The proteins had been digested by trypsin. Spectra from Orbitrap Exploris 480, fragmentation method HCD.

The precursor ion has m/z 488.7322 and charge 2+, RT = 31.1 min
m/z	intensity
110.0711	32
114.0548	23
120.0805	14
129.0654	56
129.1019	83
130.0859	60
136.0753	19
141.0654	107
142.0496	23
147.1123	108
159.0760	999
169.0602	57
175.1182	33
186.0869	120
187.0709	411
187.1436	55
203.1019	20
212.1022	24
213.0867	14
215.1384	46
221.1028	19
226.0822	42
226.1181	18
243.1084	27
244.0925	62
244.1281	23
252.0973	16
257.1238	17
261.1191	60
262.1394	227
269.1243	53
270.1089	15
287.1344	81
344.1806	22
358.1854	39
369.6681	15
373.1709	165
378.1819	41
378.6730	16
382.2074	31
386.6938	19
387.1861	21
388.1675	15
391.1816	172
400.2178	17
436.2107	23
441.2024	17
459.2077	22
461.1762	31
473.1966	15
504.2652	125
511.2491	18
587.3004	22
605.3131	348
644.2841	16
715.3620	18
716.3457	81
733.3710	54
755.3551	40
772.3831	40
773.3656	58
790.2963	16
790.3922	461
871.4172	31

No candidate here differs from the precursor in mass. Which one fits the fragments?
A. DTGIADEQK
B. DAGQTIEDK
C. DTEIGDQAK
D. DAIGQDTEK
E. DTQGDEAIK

Candidate B. b and y ions that find a matching peak: 2 for A, 10 for B, 2 for C, 3 for D and 1 for E.

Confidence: 99%
What each peak is:
- a2, 159.0760
- y7, 790.3922
- b2, 187.0709
- y5, 605.3131
- y2, 262.1394
- y3, 391.1816
- y3-H2O, 373.1709
- y4, 504.2652
- internal GQ, 186.0869
- y1, 147.1123
- y1-H2O, 129.1019
- internal GQT, 287.1344
- y6-NH3, 716.3457
- b3, 244.0925
- y1-NH3, 130.0859
- y7-NH3, 773.3656
- b2-H2O, 169.0602
- internal AG, 129.0654
- internal TI-CO, 187.1436
- y6, 733.3710
- internal GQT-H2O, 269.1243
- internal TI, 215.1384
- b3-H2O, 226.0822
- y7-H2O, 772.3831
- y6-H2O²⁺, 358.1854
- y2-H2O, 244.1281
- internal TIE, 344.1806
- internal TIED, 459.2077
- y5-H2O, 587.3004
- y7-NH3²⁺, 387.1861
- y7-H2O²⁺, 386.6938
- y6-H2O, 715.3620
- internal GQTI, 400.2178
- internal AGQ, 257.1238
- b5, 473.1966